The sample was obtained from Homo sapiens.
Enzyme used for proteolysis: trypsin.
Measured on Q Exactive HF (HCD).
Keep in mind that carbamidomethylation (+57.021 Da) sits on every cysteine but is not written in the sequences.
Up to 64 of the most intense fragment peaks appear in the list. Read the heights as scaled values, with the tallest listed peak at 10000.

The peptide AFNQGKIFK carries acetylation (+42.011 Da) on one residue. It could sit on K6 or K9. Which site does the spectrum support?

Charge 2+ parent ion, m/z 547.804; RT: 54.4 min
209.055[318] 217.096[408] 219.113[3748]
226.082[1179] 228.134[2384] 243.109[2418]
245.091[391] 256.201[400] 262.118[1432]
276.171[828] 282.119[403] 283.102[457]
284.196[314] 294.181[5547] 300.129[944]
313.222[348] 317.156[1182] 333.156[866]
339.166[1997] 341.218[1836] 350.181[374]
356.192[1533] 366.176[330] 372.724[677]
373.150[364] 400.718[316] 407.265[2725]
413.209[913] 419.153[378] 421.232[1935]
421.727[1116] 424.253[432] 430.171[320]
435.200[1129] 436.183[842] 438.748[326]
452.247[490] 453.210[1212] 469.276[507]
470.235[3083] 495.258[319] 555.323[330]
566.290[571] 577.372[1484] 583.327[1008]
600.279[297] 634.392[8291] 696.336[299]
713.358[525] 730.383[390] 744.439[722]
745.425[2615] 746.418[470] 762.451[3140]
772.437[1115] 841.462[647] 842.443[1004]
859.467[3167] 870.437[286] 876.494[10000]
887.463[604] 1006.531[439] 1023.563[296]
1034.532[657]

The modification sits at K6, so the peptide is AFNQGK(+42.01)IFK. Fits K6, not K9: y2 at 294.181 and y3 at 407.265.

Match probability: 99%
Ion assignments:
219.11 b2
228.13 int. GK(+42.01)
243.11 int. NQ
256.20 int. K(+42.01)I-CO
262.12 int. FN
276.17 y2-H2O
284.20 int. K(+42.01)I
294.18 y2
300.13 int. NQG
333.16 b3
341.22 int. GK(+42.01)I
356.19 int. QGK(+42.01)
407.27 y3
438.75 y7++
469.28 int. QGK(+42.01)I
470.24 int. NQGK(+42.01)
577.37 y4
634.39 y5
745.43 y6-NH3
762.45 y6
859.47 y7-NH3
876.49 y7
1006.53 y8-NH3
1023.56 y8